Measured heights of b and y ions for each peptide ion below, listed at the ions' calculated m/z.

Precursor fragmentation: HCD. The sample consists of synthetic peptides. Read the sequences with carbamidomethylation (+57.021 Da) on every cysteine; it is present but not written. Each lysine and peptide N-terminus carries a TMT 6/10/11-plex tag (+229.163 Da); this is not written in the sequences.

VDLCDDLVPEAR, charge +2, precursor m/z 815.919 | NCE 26
- 175.12	19 (y1)
- 246.16	81 (y2)
- 329.24	26 (b1)
- 444.27	60 (b2)
- 472.25	50 (y4)
- 557.35	14 (b3)
- 571.32	10 (y5)
- 684.40	100 (y6)
- 799.43	86 (y7)
- 832.41	85 (b5)
- 914.46	7 (y8)
- 947.43	99 (b6)
- 1060.52	22 (b7)
- 1074.49	14 (y9)
- 1159.59	97 (b8)
- 1187.57	55 (y10)
- 1302.60	39 (y11)
- 1385.68	65 (b10)
- 1456.72	13 (b11)

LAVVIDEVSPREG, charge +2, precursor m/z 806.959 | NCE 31
- 343.25	70 (b1)
- 414.29	64 (b2)
- 458.24	17 (y4)
- 513.36	65 (b3)
- 545.27	11 (y5)
- 612.43	58 (b4)
- 644.34	38 (y6)
- 704.92	23 (b11(2+))
- 725.51	27 (b5)
- 769.44	67 (b12(2+))
- 773.38	100 (y7)
- 840.54	91 (b6)
- 888.41	22 (y8)
- 969.58	35 (b7)
- 1001.49	31 (y9)
- 1068.65	17 (b8)
- 1100.56	44 (y10)
- 1155.68	20 (b9)
- 1199.63	29 (y11)
- 1270.66	58 (y12)

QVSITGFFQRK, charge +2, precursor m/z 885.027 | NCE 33
- 358.23	100 (b1)
- 376.28	45 (y1)
- 457.30	57 (b2)
- 532.38	5 (y2)
- 544.33	34 (b3)
- 613.37	4 (y8(2+))
- 656.88	5 (y9(2+))
- 657.41	26 (b4)
- 660.44	6 (y3)
- 697.39	18 (b10(2+))
- 758.46	17 (b5)
- 815.48	6 (b6)
- 954.57	4 (y5)
- 962.55	9 (b7)
- 1011.59	21 (y6)
- 1112.64	31 (y7)
- 1225.73	12 (y8)
- 1237.68	4 (b9)
- 1312.76	44 (y9)
- 1393.78	8 (b10)
- 1411.83	48 (y10)

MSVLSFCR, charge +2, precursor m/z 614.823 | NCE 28
- 175.12	100 (y1)
- 335.15	10 (y2)
- 361.21	80 (b1)
- 448.24	37 (b2)
- 482.22	10 (y3)
- 547.31	54 (b3)
- 660.40	71 (b4)
- 682.33	26 (y5)
- 747.43	72 (b5)
- 781.40	13 (y6)
- 868.43	75 (y7)
- 894.50	36 (b6)
- 1054.53	19 (b7)

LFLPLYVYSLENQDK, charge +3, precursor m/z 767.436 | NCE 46
- 343.25	30 (b1)
- 376.28	36 (y1)
- 490.32	59 (b2)
- 491.30	22 (y2)
- 603.41	100 (b3)
- 619.36	6 (y3)
- 700.46	11 (b4)
- 733.40	11 (y4)
- 813.54	61 (b5)
- 862.45	5 (y5)
- 975.53	2 (y6)
- 976.61	18 (b6)
- 1062.56	2 (y7)
- 1075.68	2 (b7)

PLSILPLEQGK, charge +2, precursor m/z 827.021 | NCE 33
- 327.22	3 (b1)
- 376.28	21 (y1)
- 433.30	35 (y2)
- 440.31	52 (b2)
- 450.77	3 (y6(2+))
- 507.31	2 (y7(2+))
- 527.34	69 (b3)
- 561.36	33 (y3)
- 640.42	74 (b4)
- 690.40	14 (y4)
- 753.51	97 (b5)
- 803.48	5 (y5)
- 850.56	2 (b6)
- 900.54	100 (y6)
- 963.64	4 (b7)
- 1013.62	26 (y7)
- 1092.69	5 (b8)
- 1126.70	8 (y8)
- 1213.74	10 (y9)
- 1220.75	2 (b9)
- 1277.77	1 (b10)
- 1326.82	2 (y10)

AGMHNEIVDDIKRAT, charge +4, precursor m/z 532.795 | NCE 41
- 120.07	4 (y1)
- 301.21	5 (b1)
- 313.67	35 (b4(2+))
- 358.23	46 (b2)
- 370.69	41 (b5(2+))
- 409.28	32 (y5(2+))
- 435.21	42 (b6(2+))
- 466.79	33 (y6(2+))
- 489.27	100 (b3)
- 491.75	6 (b7(2+))
- 524.30	14 (y7(2+))
- 547.30	4 (y12(3+))
- 573.84	33 (y8(2+))
- 626.33	14 (b4)
- 630.38	21 (y9(2+))
- 694.90	17 (y10(2+))
- 751.92	19 (y11(2+))
- 820.45	3 (y12(2+))
- 891.48	2 (b12(2+))

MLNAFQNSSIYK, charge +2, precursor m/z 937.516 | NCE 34
- 361.21	100 (b1)
- 376.28	89 (y1)
- 474.29	56 (b2)
- 539.34	89 (y2)
- 588.34	72 (b3)
- 652.42	22 (y3)
- 659.37	67 (b4)
- 739.46	28 (y4)
- 806.44	44 (b5)
- 826.49	33 (y5)
- 934.50	28 (b6)
- 940.53	39 (y6)
- 1048.54	17 (b7)
- 1068.59	28 (y7)
- 1135.58	11 (b8)
- 1215.66	28 (y8)
- 1222.61	17 (b9)
- 1286.69	17 (y9)
- 1335.69	11 (b10)
- 1400.74	22 (y10)
- 1498.76	6 (b11)
- 1513.82	11 (y11)

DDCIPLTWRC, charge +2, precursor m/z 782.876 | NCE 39
- 179.05	17 (y1)
- 335.15	13 (y2)
- 345.20	44 (b1)
- 460.22	91 (b2)
- 521.23	12 (y3)
- 620.25	100 (b3)
- 622.28	9 (y4)
- 693.86	9 (b9(2+))
- 733.34	73 (b4)
- 735.36	4 (y5)
- 830.39	10 (b5)
- 832.41	35 (y6)
- 943.48	14 (b6)
- 945.50	13 (y7)
- 1044.52	6 (b7)
- 1105.53	25 (y8)
- 1220.56	13 (y9)
- 1230.60	2 (b8)

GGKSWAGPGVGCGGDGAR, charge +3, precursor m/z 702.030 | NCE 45
- 175.12	68 (y1)
- 238.12	2 (y5(2+))
- 246.16	2 (y2)
- 287.19	8 (b1)
- 303.18	100 (y3)
- 344.21	6 (b2)
- 351.24	3 (b3(2+))
- 394.76	10 (b4(2+))
- 418.20	3 (y4)
- 475.23	2 (y5)
- 487.79	16 (b5(2+))
- 523.31	17 (b6(2+))
- 532.25	10 (y6)
- 551.82	20 (b7(2+))
- 628.86	19 (b9(2+))
- 678.40	2 (b10(2+))
- 692.28	4 (y7)
- 701.47	4 (b3)
- 706.91	3 (b11(2+))
- 749.30	16 (y8)
- 848.37	4 (y9)
- 905.39	10 (y10)
- 974.58	5 (b5)
- 1002.44	9 (y11)
- 1045.62	3 (b6)
- 1059.46	15 (y12)
- 1130.50	8 (y13)
- 1316.58	3 (y14)
- 1403.61	3 (y15)

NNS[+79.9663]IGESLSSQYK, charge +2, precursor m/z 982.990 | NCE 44
- 344.21	100 (b1)
- 376.28	89 (y1)
- 458.26	60 (b2)
- 539.34	36 (y2)
- 667.40	8 (y3)
- 754.43	10 (y4)
- 841.46	11 (y5)
- 1041.58	5 (y7)
- 1227.64	4 (y9)

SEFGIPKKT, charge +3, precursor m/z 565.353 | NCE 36
- 317.20	16 (b1)
- 446.24	38 (b2)
- 466.32	100 (y4(2+))
- 477.32	16 (y2)
- 522.86	8 (y5(2+))
- 551.37	20 (y6(2+))
- 593.31	24 (b3)
- 609.37	16 (b7(2+))
- 624.91	31 (y7(2+))
- 650.33	94 (b4)
- 689.43	17 (y8(2+))
- 763.42	82 (b5)
- 834.58	6 (y3)
- 931.63	80 (y4)
- 1101.74	7 (y6)

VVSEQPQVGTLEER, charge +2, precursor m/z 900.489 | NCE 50
- 175.12	62 (y1)
- 304.16	31 (y2)
- 329.24	100 (b1)
- 428.31	47 (b2)
- 433.20	3 (y3)
- 466.25	2 (y8(2+))
- 515.34	34 (b3)
- 546.29	4 (y4)
- 644.38	30 (b4)
- 647.34	1 (y5)
- 704.36	3 (y6)
- 772.44	19 (b5)
- 803.43	2 (y7)
- 1028.54	2 (y9)